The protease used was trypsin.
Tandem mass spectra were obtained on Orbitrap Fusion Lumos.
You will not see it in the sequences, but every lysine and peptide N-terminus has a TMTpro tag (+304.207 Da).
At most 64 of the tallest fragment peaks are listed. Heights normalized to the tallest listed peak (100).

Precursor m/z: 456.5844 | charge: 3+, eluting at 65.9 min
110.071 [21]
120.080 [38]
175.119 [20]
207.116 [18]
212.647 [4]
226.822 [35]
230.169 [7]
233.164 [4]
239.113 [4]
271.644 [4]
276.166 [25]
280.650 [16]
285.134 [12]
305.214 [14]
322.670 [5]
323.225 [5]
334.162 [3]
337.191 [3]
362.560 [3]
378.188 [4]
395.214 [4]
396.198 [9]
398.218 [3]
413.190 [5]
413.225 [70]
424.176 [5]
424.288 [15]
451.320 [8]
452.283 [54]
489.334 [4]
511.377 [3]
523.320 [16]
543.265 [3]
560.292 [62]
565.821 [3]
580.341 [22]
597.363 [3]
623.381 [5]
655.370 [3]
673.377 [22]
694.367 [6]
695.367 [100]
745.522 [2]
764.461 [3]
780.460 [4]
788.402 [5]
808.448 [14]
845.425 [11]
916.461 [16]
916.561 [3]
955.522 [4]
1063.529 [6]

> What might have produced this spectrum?
FAGDLFHTR, probability 0.99

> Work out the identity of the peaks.
175.12 is y1; 276.17 is y2; 413.23 is y3; 207.12 is y3^2+; 560.29 is y4; 280.65 is y4^2+; 673.38 is y5; 337.19 is y5^2+; 788.40 is y6; 845.43 is y7; 916.46 is y8; 452.28 is b1; 523.32 is b2; 580.34 is b3; 695.37 is b4; 808.45 is b5; 955.52 is b6; 395.21 is y3-18; 396.20 is y3-17; 543.27 is y4-17; 271.64 is y4-18^2+; 655.37 is y5-18; 424.29 is a1; 780.46 is a5; 239.11 is internal HT; 285.13 is internal FH; 398.22 is internal LFH; 110.07 is immonium H; 120.08 is immonium F; 305.21 is cleaved tag

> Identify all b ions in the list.
b1, b2, b3, b4, b5 and b6.

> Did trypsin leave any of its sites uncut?
None present.

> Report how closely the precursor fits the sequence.
The theoretical m/z is 456.5846, which gives an error of -0.3 ppm.